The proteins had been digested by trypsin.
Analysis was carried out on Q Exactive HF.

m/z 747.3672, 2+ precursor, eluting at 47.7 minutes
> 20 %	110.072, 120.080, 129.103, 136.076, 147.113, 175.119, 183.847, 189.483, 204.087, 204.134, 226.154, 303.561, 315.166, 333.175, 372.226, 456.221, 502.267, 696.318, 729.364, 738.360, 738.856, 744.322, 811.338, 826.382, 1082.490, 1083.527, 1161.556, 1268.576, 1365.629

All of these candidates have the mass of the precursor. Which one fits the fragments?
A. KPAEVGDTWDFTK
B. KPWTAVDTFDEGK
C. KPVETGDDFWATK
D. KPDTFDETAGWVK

Answer: B, KPWTAVDTFDEGK. Ion matches (b and y): 4 for A, 10 for B, 4 for C and 4 for D.

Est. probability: 99%
Peak labels:
147.113 → y1+
204.134 → y2+
333.175 → y3+
696.318 → y6+
811.338 → y7+
1082.490 → y10+
1268.576 → y11+
1365.629 → y12+
226.154 → b2+
1161.556 → b10+
129.103 → y1-H2O+
315.166 → y3-H2O+
738.360 → prec-H2O++
738.856 → prec-NH3++
456.221 → internal PWTA
120.080 → imm(F)